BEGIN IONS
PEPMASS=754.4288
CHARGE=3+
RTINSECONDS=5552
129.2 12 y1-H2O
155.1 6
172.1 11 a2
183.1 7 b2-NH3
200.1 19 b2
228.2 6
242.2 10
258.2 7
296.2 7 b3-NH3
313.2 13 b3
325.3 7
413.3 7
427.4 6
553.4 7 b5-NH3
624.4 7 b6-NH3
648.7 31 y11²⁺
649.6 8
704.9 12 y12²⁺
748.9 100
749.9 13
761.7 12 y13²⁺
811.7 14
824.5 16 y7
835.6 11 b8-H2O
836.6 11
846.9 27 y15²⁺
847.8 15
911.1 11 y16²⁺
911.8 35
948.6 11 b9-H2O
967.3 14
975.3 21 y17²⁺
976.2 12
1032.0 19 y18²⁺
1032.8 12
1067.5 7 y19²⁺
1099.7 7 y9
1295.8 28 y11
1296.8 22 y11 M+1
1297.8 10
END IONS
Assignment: QALQEAVILPVKFPQFFTGK (99%)
Modified residues: none; Chemical formula: C109H169N25O27; Precursor error: +1.1 ppm; Intensity explained: 52%; Backbone bonds with an ion: 10 of 19; Organism: Arabidopsis thaliana; Stretches of unproven order: A6-V7, P10-V11, K12-F13, P14-K20

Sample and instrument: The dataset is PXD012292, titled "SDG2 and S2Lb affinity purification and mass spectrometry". Species sampled: Arabidopsis thaliana. Sample details: material: seedlings; time: 10 days old. Peptides were produced with trypsin as the protease. Mass spectrometer: Orbitrap Fusion. Fragments were measured at unit resolution, so match them within 0.5 m/z.